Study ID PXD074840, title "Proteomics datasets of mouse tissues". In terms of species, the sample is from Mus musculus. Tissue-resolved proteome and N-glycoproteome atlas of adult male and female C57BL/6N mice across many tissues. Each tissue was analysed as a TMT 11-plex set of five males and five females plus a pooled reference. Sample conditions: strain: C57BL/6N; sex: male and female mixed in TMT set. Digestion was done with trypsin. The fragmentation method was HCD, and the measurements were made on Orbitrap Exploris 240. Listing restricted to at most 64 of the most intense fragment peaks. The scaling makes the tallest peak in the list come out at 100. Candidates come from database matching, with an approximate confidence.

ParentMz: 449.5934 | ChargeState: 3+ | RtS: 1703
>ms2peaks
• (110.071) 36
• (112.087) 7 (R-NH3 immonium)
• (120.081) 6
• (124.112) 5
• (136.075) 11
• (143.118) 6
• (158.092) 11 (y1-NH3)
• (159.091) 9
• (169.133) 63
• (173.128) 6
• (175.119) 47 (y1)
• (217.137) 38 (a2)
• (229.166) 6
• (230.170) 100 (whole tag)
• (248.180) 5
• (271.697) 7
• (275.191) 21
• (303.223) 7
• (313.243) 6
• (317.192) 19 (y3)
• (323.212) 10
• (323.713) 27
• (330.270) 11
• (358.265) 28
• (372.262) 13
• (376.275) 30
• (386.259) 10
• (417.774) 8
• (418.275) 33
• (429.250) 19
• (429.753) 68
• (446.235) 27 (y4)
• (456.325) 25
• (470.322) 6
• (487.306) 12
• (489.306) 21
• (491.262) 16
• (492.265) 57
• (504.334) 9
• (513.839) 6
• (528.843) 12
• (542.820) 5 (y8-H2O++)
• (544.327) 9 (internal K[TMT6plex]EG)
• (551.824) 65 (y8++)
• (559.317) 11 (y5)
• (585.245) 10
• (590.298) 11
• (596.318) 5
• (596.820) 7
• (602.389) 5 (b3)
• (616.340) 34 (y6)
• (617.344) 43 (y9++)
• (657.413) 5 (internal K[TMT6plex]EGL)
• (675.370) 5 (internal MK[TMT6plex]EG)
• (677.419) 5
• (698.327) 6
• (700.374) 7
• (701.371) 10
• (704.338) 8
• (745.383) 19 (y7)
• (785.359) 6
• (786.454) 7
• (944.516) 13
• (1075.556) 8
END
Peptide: LMK[TMT6plex]EGLEAAR - secure, 99%
Molecular formula: C55[13C]4H104N15[15N]O17S
Backbone bonds with an ion: 8 of 9
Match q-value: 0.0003
Species: Mus musculus
Neutral mass: 1345.758 Da
Order taken from the database: none